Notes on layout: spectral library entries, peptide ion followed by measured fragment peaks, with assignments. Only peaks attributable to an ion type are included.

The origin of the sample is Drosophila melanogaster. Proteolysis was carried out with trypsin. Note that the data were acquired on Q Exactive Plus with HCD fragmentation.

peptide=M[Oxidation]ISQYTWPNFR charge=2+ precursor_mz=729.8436
120.081 11 imm F
136.076 11 imm Y
175.119 25 y1+
197.129 10 b2-CH4SO+
233.132 100 a2+
261.127 37 b2+
348.159 15 b3+
476.217 7 b4+
516.257 8 y4-NH3+
533.283 67 y4+
719.363 23 y5+
820.410 40 y6+
983.474 36 y7+
1111.532 26 y8+
1181.541 7 y9-NH3+
1198.567 69 y9+
P(correct): 0.99

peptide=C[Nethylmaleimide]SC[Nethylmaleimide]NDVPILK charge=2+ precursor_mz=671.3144
129.103 96 y1-H2O+
130.087 31 y1-NH3+
147.113 71 y1+
201.069 35 a1+
242.187 11 y2-H2O+
260.197 44 y2+
470.334 100 y4+
569.401 15 y5+
684.431 15 y6+
773.222 25 b5+
798.473 18 y7+
1026.528 11 y8+
P(correct): 0.99

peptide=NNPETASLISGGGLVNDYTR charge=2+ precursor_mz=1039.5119
175.119 8 y1+
212.067 6 b2-NH3+
227.103 10 internal-PE
229.093 12 b2+
276.167 4 y2+
310.140 7 internal-PET-H2O
328.150 12 internal-PET
399.187 6 internal-PETA
438.162 4 b4-NH3+
439.230 11 y3+
455.189 5 b4+
486.220 4 internal-PETAS
539.208 6 b5-NH3+
554.257 5 y4+
556.237 7 b5+
599.305 5 internal-PETASL
609.262 14 b6-H2O+
610.249 4 b6-NH3+
627.274 6 b6+
668.300 16 y5+
696.293 6 b7-H2O+
697.285 4 b7-NH3+
714.304 5 b7+
767.368 13 y6+
809.378 7 b8-H2O+
827.390 4 b8+
916.462 8 y18-H2O++
922.465 4 b9-H2O+
923.449 6 b9-NH3+
925.468 23 y18++
937.470 8 y8+
940.473 6 b9+
994.495 11 y9+
1051.516 38 y10+
1138.548 100 y11+
1251.633 70 y12+
1364.718 19 y13+
1451.748 42 y14+
1522.785 18 y15+
1623.838 12 y16+
1849.926 10 y18+
P(correct): 0.99

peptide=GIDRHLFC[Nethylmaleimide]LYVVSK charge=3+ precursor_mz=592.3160
129.103 90 y1-H2O+
130.087 44 y1-NH3+
136.076 100 imm Y
143.118 47 a2+
147.113 66 y1+
171.113 19 b2+
216.134 22 y2-H2O+
234.145 84 y2+
251.151 17 internal-HL
290.153 27 b5++
333.215 28 y3+
346.696 56 b6++
420.230 51 b7++
432.282 20 y4+
442.243 17 b4+
505.213 17 internal-C[Nethylmaleimide]LY
534.259 81 b8++
579.299 87 b5+
595.346 43 y5+
672.332 75 b10++
692.385 31 b6+
708.430 31 y6+
721.867 22 b11++
802.919 31 y12++
803.418 39 y12++ M+1
839.450 15 b7+
936.478 46 y7+
1083.554 23 y8+
1180.593 15 b9+
1343.661 15 b10+
P(correct): 0.99